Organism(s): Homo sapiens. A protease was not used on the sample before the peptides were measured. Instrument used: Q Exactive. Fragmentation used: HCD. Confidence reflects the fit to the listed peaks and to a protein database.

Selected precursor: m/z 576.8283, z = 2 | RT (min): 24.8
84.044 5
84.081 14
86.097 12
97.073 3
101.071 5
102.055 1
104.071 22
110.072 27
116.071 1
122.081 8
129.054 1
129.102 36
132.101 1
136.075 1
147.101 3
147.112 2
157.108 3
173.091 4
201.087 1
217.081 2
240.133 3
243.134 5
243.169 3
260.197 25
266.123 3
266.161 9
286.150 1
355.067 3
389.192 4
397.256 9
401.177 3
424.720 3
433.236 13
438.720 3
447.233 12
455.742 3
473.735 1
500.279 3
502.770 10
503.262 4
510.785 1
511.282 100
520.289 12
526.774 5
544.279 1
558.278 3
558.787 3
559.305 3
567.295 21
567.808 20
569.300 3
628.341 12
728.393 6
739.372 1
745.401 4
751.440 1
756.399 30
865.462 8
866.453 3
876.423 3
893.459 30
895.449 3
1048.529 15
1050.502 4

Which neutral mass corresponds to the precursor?
It comes to 1151.642 Da, via (m/z − 1.00728) × 2.

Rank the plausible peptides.
RETLQQHKL
ID confidence: almost certain
Also possible: none in contention

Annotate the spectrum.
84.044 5 imm. E-H2O
84.081 14 imm. K-NH3
86.097 12 imm. L/I
97.073 3 none
101.071 5 imm. Q
102.055 1 imm. E
104.071 22 none
110.072 27 imm. H
116.071 1 none
122.081 8 none
129.054 1 none
129.102 36 none
132.101 1 y1
136.075 1 none
147.101 3 none
147.112 2 none
157.108 3 none
173.091 4 none
201.087 1 none
217.081 2 none
240.133 3 none
243.134 5 none
243.169 3 y2-NH3
260.197 25 y2
266.123 3 internal QH
266.161 9 internal HK
286.150 1 b2
355.067 3 none
389.192 4 none
397.256 9 y3
401.177 3 none
424.720 3 none
433.236 13 none
438.720 3 b7-NH3²⁺
447.233 12 b7²⁺
455.742 3 none
473.735 1 none
500.279 3 b4
502.770 10 b8-NH3²⁺
503.262 4 none
510.785 1 none
511.282 100 b8²⁺
520.289 12 none
526.774 5 none
544.279 1 none
558.278 3 none
558.787 3 none
559.305 3 none
567.295 21 none
567.808 20 none
569.300 3 none
628.341 12 b5
728.393 6 none
739.372 1 b6-NH3
745.401 4 none
751.440 1 none
756.399 30 b6
865.462 8 a7
866.453 3 none
876.423 3 none
893.459 30 b7
895.449 3 none
1048.529 15 none
1050.502 4 none

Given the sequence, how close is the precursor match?
Theoretical m/z 576.8278; mass error +0.8 ppm.